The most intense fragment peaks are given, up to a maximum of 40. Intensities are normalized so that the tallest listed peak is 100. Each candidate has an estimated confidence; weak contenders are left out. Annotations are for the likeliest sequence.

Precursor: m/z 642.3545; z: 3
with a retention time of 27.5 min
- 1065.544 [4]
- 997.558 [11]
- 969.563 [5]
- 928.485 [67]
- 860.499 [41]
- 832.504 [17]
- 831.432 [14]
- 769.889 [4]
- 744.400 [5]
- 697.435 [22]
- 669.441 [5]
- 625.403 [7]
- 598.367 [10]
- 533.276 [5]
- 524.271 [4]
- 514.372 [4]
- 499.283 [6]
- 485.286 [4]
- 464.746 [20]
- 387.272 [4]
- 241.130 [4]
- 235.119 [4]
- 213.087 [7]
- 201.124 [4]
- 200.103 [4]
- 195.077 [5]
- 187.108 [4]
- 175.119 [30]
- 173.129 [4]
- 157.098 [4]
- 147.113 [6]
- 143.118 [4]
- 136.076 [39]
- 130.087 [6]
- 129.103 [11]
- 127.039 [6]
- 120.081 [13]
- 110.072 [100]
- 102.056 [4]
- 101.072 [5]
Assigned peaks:
110.072,immonium H
928.485,y8
860.499,b8
136.076,immonium Y
175.119,y1
697.435,b7
464.746,y8 2+
832.504,a8
831.432,y7
997.558,b9
129.103,int. GV-CO
598.367,b6
499.283,b9 2+
744.400,y6
969.563,a9
669.441,a7
533.276,y9 2+
102.056,immonium E
524.271,y9-H2O 2+
241.130,b2-NH3
235.119,int. HP
769.889,b14 2+
1065.544,y9
157.098,int. GV
387.272,y3
Best candidate: TRIAGVVYHPSNNELVR
P(correct): 0.99
Elemental formula: C84H137N27O25
Calculated monoisotopic mass: 1924.0279 Da
Mass error: +7.1 ppm
Cleavages seen: 8 of 16
Measured neutral mass: 1924.042 Da
Residues the ladder does not order: T1-V6, N12-E14, L15-V16

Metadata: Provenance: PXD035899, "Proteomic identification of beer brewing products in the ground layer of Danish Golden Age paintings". Sample details: material: painting ground layer (canvas). Cleavage enzyme: trypsin. Spectra were acquired by HCD fragmentation; the instrument was Q Exactive HF.